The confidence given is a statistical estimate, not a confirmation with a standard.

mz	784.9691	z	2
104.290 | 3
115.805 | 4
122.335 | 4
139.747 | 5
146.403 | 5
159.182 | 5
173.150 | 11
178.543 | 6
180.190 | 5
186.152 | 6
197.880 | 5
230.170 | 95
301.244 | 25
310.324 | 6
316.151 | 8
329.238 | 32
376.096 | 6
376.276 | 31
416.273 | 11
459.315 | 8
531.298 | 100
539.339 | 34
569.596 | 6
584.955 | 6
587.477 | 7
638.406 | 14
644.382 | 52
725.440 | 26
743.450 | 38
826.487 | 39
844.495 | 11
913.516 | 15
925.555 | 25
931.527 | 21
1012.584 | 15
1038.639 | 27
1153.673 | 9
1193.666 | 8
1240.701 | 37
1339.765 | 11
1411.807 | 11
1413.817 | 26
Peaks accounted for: intact tag at 230.170 | a(1) at 301.244 | int(SDL) at 316.151 | b(1) at 329.238 | y(1) at 376.276 | b(2) at 416.273 | b(3) at 531.298 | y(2) at 539.339 | y(3) at 638.406 | b(4) at 644.382 | y(4) at 725.440 | b(5) at 743.450 | y(5) at 826.487 | b(6) at 844.495 | b(7)-H2O at 913.516 | y(6) at 925.555 | b(7) at 931.527 | b(8)-H2O at 1012.584 | y(7) at 1038.639 | y(8) at 1153.673 | b(9) at 1193.666 | y(9) at 1240.701
Ranked matches:
  (tmt)-VSDLVTSVYK(tmt) | 0.99
Mods: a TMT 6/10/11-plex tag on the N-terminus and a TMT 6/10/11-plex tag on K10; Chemical formula: C66[13C]8H123N13[15N]2O21; Monoisotopic mass: 1567.9227 Da; Intensity explained: 82%; Bonds covered: 9 of 9; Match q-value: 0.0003; Protein: Conserved oligomeric Golgi complex subunit 3 (COG3, A0A8C0YZF2); Residues: 748-757; Taxon: Canis lupus

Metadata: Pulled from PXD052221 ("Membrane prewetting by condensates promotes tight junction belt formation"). The origin of the sample is Canis lupus familiaris. Protease: trypsin. Analysis was carried out on Orbitrap Fusion Lumos.